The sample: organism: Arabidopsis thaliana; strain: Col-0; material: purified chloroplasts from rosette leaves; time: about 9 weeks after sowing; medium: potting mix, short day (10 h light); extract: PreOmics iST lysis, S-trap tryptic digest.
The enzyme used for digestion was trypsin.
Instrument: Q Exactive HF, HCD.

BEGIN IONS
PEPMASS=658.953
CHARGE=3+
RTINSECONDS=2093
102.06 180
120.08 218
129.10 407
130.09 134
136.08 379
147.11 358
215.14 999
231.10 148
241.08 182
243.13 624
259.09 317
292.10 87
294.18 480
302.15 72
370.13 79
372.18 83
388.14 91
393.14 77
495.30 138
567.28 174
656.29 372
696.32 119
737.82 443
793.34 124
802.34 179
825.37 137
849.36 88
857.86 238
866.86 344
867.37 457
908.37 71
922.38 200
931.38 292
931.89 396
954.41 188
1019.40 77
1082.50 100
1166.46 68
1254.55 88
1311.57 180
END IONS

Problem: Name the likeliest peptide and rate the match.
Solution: IEEEYGGDKEEEGSEFK
Assignment confidence: near certain, 99%

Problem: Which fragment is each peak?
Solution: 102.06: Imm-E, 120.08: Imm-F, 129.10: y1-H2O, 130.09: y1-NH3, 136.08: Imm-Y, 147.11: y1, 215.14: a2, 231.10: int. EE-CO, 241.08: int. EE-H2O, 243.13: b2, 259.09: int. EE, 294.18: y2, 370.13: int. EEE-H2O, 372.18: b3, 388.14: int. EEE, 393.14: int. YGGD, 567.28: y5, 656.29: y12^2, 696.32: y6, 737.82: y13^2, 793.34: y14-H2O^2, 802.34: y14^2, 825.37: y7, 857.86: y15-H2O^2, 866.86: y15^2, 867.37: y15^2 M+1, 922.38: y16-H2O^2, 931.38: y16^2, 931.89: y16^2 M+1, 954.41: y8, 1082.50: y9, 1254.55: y11, 1311.57: y12